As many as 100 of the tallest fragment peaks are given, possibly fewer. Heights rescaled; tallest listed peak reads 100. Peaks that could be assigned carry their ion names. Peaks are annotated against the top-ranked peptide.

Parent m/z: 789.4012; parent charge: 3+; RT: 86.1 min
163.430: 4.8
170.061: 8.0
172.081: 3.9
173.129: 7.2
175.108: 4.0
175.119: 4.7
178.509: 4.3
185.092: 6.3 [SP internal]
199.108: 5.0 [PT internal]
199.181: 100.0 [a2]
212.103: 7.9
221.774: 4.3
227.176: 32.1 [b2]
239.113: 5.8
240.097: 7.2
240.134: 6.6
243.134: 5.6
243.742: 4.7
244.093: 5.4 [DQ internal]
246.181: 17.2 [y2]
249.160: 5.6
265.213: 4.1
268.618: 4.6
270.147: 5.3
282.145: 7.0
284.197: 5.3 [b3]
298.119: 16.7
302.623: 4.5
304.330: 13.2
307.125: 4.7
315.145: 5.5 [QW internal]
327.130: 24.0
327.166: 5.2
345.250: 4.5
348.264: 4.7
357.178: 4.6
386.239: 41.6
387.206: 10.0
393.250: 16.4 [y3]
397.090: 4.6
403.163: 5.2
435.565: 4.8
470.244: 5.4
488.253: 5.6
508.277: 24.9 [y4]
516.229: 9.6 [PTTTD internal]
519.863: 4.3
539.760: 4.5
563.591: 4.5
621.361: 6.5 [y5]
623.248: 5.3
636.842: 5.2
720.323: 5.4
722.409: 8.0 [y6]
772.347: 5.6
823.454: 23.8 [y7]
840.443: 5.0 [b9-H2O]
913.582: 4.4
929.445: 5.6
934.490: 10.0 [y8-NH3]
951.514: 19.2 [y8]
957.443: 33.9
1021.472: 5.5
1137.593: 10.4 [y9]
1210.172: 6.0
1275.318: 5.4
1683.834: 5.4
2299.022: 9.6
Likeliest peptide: LIGSSPTTTDQQWQTTLDFVK
Probability correct: 99%
Mods: none; Molecular formula: C105H164N26O36; Error: +0.7 ppm; Share of listed intensity explained: 45%; Bond coverage: 10 of 20

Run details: The sample was digested using trypsin. MS used: Q Exactive.